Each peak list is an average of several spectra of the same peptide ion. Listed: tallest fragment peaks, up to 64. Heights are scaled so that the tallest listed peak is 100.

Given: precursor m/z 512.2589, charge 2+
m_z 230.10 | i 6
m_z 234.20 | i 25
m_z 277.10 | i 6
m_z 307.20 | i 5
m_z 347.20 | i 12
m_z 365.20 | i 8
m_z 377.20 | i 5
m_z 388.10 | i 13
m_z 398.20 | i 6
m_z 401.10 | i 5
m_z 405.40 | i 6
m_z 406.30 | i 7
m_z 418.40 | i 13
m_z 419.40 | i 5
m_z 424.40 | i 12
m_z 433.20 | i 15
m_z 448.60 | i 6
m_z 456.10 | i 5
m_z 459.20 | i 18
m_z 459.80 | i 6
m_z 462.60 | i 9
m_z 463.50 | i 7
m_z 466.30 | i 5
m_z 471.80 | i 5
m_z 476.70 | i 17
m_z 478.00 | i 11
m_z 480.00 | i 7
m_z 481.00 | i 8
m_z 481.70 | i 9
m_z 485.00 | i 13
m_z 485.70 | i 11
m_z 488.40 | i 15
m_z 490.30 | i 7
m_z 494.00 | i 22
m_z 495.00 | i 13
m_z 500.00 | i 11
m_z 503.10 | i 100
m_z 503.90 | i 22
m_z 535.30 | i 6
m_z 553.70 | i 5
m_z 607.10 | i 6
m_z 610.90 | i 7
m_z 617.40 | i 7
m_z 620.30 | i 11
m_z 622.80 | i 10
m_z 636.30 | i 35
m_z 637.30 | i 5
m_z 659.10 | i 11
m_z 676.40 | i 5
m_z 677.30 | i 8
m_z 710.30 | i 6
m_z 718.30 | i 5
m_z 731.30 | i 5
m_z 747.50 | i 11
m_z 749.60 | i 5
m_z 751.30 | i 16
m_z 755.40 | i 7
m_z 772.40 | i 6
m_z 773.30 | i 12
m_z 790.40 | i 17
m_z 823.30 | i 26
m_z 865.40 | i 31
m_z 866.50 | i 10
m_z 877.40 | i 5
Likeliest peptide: ASNDFAAISK - firm
Intensity explained: 44% | Backbone bonds with an ion: 8 of 9 | Protein: Uncharacterized protein C106.19 (SPBC106.19, Q10340) | Protein positions: 336-345 | Organism: Schizosaccharomyces pombe
Fragment assignments: y2 234.20, y3 347.20, b4 388.10, y8^2 433.20, y9^2 476.70, parent-H2O^2 503.10, b5 535.30, y6 636.30, y6 iso1 637.30, b7 677.30, y7 751.30, b8-H2O 772.40, b8-NH3 773.30, b8 790.40, y8 865.40, y8 iso1 866.50, b9 877.40

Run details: The sample is from Schizosaccharomyces pombe. The data were collected using CID fragmentation. Fragments were measured at unit resolution, so match them within 0.5 m/z.